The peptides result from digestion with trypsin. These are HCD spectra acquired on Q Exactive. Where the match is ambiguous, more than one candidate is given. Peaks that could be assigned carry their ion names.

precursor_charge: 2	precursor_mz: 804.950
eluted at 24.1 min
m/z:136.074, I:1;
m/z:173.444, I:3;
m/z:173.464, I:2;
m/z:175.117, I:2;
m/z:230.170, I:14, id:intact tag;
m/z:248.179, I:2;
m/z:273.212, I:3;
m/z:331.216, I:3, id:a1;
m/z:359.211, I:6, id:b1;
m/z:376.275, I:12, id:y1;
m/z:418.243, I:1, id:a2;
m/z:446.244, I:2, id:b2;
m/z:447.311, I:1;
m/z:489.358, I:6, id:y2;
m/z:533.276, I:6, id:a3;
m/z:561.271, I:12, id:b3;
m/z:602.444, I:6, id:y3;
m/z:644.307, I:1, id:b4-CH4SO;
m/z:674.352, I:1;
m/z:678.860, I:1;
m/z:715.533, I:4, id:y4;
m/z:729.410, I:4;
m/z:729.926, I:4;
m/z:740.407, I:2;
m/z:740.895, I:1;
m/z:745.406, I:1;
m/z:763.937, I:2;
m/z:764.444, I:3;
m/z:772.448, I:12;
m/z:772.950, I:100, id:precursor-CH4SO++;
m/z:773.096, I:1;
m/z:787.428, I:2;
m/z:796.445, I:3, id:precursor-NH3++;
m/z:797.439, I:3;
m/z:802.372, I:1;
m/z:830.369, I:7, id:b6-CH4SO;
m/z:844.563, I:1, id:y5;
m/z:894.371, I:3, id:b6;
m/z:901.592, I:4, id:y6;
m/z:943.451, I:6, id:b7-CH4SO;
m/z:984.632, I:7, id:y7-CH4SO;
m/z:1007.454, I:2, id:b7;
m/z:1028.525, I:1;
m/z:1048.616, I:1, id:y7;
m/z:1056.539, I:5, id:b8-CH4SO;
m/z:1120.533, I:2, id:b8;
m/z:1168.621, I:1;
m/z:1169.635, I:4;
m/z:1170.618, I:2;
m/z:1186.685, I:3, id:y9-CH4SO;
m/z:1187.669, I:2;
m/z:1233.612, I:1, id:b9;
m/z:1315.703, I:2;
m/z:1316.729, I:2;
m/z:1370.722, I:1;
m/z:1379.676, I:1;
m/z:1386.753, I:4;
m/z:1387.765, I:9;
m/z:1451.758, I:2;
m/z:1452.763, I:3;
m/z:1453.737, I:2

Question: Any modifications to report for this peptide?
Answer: Yes: a TMT 6/10/11-plex tag on the N-terminus, oxidation on M4 and a TMT 6/10/11-plex tag on K10.

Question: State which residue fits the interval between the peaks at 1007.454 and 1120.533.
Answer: The spacing of 113.079 matches leucine or isoleucine (L/I), whose residue mass is 113.084.

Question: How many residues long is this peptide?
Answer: Its length is 10 residues.

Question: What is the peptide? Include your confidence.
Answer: (tmt)-ESDM(ox)GEILLK(tmt)
Match confidence: 99%